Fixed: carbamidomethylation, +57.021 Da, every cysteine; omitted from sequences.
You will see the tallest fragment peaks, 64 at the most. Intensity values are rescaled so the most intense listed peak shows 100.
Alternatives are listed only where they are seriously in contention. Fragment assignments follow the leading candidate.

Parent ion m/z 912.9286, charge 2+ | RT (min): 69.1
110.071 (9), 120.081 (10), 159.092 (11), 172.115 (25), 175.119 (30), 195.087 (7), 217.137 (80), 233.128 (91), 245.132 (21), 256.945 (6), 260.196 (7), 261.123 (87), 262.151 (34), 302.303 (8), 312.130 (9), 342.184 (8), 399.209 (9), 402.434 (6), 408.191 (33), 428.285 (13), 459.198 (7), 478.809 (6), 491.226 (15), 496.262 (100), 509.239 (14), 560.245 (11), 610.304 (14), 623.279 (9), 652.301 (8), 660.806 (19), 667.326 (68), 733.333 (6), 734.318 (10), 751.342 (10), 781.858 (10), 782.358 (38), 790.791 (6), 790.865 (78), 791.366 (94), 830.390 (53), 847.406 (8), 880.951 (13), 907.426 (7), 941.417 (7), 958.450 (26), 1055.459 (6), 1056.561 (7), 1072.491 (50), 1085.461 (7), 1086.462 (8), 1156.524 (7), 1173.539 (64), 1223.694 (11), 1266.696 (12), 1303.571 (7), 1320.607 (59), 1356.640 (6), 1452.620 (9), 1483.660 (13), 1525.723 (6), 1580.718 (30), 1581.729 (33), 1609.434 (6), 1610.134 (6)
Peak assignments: 175.119: y1 +R | 262.151: y2 +S | 399.209: y3 +H | 496.262: y4 +P | 610.304: y5 +N | 667.326: y6 +G | 830.390: y7 +Y | 958.450: y8 +Q | 1072.491: y9 +N | 1173.539: y10 +T | 1320.607: y11 +F | 660.806: y11 2+ | 1483.660: y12 +Y | 1580.718: y13 +P | 790.865: y13 2+ | 847.406: y14 2+ +L | 245.132: b2 +ML | 342.184: b3 +P | 782.358: b13 2+ | 941.417: y8-NH3 | 1055.459: y9-NH3 | 1303.571: y11-NH3 | 733.333: y12-H2O 2+ | 781.858: y13-H2O 2+ | 217.137: a2 | 233.128: internal-PY-CO | 261.123: internal-PY | 408.191: internal-PYF | 491.226: internal-FTNQ | 509.239: internal-PYFT | 623.279: internal-PYFTN | 751.342: internal-PYFTNQ | 110.071: immonium H | 120.081: immonium F | 791.366: y13 2+ isotope | 1581.729: y13 isotope
Top candidate: MLPYFTNQYGNPHSR
Match probability: 0.99
PTMs: none
Monoisotopic mass: 1823.8413 Da
Error: +0.7 ppm
Intensity explained: 84%
Bond coverage: 14 of 14
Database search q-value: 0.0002
Species: Phaffia rhodozyma
Residues whose order the peaks leave open: none

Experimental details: The sample is from Phaffia rhodozyma. Sample conditions: strain: CBS 6938; genotype: wild type; material: cells; time: 12 h culture; extract: K-ε-GG ubiquitin remnant peptide enrichment. The sample was digested using trypsin. Setup: Q Exactive HF-X, HCD.